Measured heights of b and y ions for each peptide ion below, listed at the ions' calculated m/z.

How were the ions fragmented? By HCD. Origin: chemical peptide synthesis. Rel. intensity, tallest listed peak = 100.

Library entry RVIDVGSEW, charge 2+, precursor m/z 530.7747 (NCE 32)
{205.097, 100}[y1] {242.648, 1}[b4²⁺] {256.177, 2}[b2]
{292.182, 1}[b5²⁺] {320.692, 1}[b6²⁺] {334.140, 4}[y2]
{364.208, 1}[b7²⁺] {369.261, 8}[b3] {421.172, 1}[y3]
{478.193, 1}[y4] {484.288, 49}[b4] {577.262, 1}[y5]
{583.356, 20}[b5] {640.378, 27}[b6] {727.410, 34}[b7]
{856.452, 95}[b8]

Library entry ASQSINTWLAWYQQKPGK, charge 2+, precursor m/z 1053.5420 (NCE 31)
{147.113, 21}[y1] {287.135, 15}[b3] {301.187, 100}[y3]
{374.167, 51}[b4] {429.282, 37}[y4] {557.341, 19}[y5]
{685.399, 21}[y6] {810.420, 15}[y13²⁺] {848.462, 45}[y7]
{1034.542, 55}[y8] {1105.579, 74}[y9] {1218.663, 50}[y10]
{1404.742, 41}[y11] {1619.833, 50}[y13]

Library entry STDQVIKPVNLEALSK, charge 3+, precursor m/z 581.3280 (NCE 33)
{147.113, 10}[y1] {189.087, 48}[b2] {234.145, 26}[y2]
{304.114, 9}[b3] {330.700, 1}[y6²⁺] {347.229, 10}[y3]
{387.721, 1}[y7²⁺] {418.266, 19}[y4] {432.173, 15}[b4]
{435.240, 1}[b8²⁺] {485.782, 32}[y9²⁺] {531.241, 12}[b5]
{547.309, 19}[y5] {549.830, 50}[y10²⁺] {598.338, 1}[b11²⁺]
{606.372, 18}[y11²⁺] {644.325, 4}[b6] {655.906, 29}[y12²⁺]
{660.393, 14}[y6] {719.935, 22}[y13²⁺] {772.420, 1}[b7]
{774.436, 24}[y7] {777.448, 61}[y14²⁺] {827.972, 3}[y15²⁺]
{873.504, 8}[y8] {968.541, 1}[b9] {970.557, 100}[y9]
{1082.584, 2}[b10] {1098.652, 16}[y10] {1211.736, 7}[y11]
{1310.804, 2}[y12]